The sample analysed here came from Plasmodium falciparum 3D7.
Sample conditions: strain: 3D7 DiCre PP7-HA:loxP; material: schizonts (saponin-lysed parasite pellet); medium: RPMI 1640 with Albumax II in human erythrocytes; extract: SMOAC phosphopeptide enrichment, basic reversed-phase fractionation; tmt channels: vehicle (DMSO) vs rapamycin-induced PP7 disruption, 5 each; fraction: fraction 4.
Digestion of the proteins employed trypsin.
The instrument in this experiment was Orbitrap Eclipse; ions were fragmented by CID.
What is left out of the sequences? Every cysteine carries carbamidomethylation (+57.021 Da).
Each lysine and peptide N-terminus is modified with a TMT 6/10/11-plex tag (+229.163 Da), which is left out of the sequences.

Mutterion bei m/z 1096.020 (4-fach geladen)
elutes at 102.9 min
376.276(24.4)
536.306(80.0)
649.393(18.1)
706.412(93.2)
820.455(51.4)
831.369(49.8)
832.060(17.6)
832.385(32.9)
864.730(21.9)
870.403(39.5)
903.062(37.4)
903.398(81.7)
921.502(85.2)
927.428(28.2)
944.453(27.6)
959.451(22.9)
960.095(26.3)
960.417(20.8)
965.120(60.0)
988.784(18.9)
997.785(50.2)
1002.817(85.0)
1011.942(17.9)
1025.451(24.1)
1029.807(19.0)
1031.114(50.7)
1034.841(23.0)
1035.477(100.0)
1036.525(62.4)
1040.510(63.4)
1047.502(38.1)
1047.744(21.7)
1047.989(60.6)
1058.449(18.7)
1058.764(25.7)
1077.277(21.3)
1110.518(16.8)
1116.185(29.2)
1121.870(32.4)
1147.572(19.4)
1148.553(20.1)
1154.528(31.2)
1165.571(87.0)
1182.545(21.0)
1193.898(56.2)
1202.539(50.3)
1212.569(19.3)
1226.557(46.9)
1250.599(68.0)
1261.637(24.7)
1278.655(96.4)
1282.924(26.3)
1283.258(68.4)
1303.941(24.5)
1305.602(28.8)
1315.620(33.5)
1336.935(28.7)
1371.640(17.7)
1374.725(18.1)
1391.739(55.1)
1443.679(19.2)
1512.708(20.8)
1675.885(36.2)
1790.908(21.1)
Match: DQENDLEEIQS[Phospho]NEHEKDNGNIIIEDTNGLCK [near certain, 99%]
PTMs: phosphorylation on S11; Molecular formula: C170[13C]12H294N46[15N]3O71PS; Calculated mass: 4380.0673 Da; Cleavages seen: 16 of 30; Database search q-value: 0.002; Protein: Uncharacterized protein (PF3D7_0313000, O77363); Measured neutral mass: 4380.051 Da
Peak annotations:
376.276 y1+
536.306 y2+
649.393 y3+
706.412 y4+
820.455 y5+
831.369 b5+
921.502 y6+
927.428 b6-NH3+
944.453 b6+
1036.525 y7+
1147.572 y8-H2O+
1148.553 y8-NH3+
1165.571 y8+
1202.539 b8+
1261.637 y9-NH3+
1278.655 y9+
1315.620 b9+
1374.725 y10-NH3+
1391.739 y10+
1443.679 b10+
1512.708 b11-H3PO4+
1675.885 y13+